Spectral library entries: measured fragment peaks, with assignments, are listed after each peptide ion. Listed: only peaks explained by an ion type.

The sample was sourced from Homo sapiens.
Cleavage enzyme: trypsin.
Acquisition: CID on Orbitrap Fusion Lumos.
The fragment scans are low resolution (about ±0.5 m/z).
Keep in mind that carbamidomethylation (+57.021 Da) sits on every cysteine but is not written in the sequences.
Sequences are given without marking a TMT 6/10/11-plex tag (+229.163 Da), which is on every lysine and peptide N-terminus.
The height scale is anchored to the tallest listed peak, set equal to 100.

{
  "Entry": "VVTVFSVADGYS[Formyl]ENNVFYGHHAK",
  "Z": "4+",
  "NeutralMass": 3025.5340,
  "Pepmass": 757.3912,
  "data": [[376.3,15,"y1"],[628.4,25,"b4"],[651.4,14,"y9²⁺"],[708.5,18,"y10²⁺"],[722.5,12,"y17³⁺"],[773.0,12,"y11²⁺"],[775.5,18,"b5"],[830.5,77,"y12²⁺"],[844.5,26,"b6-H2O"],[862.4,20,"b6"],[912.0,41,"y13²⁺"],[940.6,71,"y14²⁺"],[998.1,100,"y15²⁺"],[1024.6,17,"y16-H2O²⁺"],[1033.6,58,"y16²⁺"]]
}
Posterior probability: 85%

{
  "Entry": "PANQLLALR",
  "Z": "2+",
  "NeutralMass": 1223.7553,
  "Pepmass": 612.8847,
  "data": [[175.1,9,"y1"],[271.1,13,"y2-NH3"],[342.2,14,"y3-NH3"],[359.2,12,"y3"],[370.3,9,"a2"],[398.2,21,"b2"],[472.3,14,"y4"],[512.2,13,"b3"],[585.5,19,"y5"],[604.1,100,"precursor-H2O²⁺"],[640.4,49,"b4"],[713.5,12,"y6"],[753.4,78,"b5"],[810.5,10,"y7-NH3"],[827.5,33,"y7"],[866.5,72,"b6"],[898.5,23,"y8"],[937.6,88,"b7"],[1050.6,80,"b8"]]
}
Posterior probability: 99%